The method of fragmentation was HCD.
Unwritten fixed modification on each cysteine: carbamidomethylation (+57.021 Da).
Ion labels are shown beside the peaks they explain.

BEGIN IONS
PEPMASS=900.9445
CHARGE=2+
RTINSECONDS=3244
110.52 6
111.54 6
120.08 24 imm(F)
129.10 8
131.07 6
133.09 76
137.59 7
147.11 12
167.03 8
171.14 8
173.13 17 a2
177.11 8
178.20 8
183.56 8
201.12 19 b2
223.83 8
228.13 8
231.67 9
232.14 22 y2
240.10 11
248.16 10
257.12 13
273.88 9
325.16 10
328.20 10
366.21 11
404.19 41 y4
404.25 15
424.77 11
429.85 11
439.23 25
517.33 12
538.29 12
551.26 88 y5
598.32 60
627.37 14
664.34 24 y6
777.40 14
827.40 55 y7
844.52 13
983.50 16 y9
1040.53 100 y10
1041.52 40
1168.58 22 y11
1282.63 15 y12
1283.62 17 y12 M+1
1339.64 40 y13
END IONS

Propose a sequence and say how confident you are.
SIFNGNQGGVYIFGDGR (99%)

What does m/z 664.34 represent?
Ion: y6. m/z: 664.34. Corresponds to the last 6 residues (IFGDGR), charge 1+.